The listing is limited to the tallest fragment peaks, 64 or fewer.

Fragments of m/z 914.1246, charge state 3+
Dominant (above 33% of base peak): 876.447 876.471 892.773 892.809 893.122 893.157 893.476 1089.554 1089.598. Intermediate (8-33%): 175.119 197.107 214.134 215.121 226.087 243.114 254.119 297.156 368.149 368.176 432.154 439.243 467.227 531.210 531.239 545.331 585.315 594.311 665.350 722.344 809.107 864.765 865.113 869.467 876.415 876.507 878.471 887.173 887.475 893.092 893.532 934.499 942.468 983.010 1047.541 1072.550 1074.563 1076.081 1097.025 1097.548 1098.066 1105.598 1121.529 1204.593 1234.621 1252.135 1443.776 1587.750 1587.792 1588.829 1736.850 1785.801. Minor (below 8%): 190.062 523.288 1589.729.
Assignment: (ac)-M(ox)QNVVEVEPGRPAADGRPSVGPTYR
ID confidence: very likely, 90%
Modifications: acetylation on the N-terminus and oxidation on M1
Molecular formula: C116H186N36O39S
Theoretical neutral mass: 2739.3399 Da
Bonds covered: 9 of 24
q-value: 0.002
Source protein: Long-chain-fatty-acid--CoA ligase (LOC103632349, A0A096PQY2)
Precursor neutral mass: 2739.352 Da
Order not fixed by the main ion series: M1-N3, V5-R11, P12-A14, G16-R17, P18-V20, G21-P22, T23-Y24
Marked peaks: 175.119 -> y1, 297.156 -> y5^2, 432.154 -> b3, 439.243 -> y3, 467.227 -> b4-CH4SO, 531.210 -> b4, 594.311 -> y11-NH3^2, 665.350 -> y13-NH3^2, 722.344 -> y14^2, 876.447 -> y8, 983.010 -> y19-NH3^2, 1047.541 -> y20-NH3^2, 1072.550 -> y10-NH3, 1074.563 -> b20^2, 1089.598 -> y10, 1097.025 -> y21-NH3^2, 1105.598 -> y21^2, 1204.593 -> y11, 1443.776 -> y14, 1587.792 -> b15-CH4SO, 1736.850 -> y17-NH3

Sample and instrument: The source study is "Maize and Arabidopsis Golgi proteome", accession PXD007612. Species in the dataset: Arabidopsis thaliana and Zea mays. Protease: trypsin. The peptides were measured on TripleTOF 5600.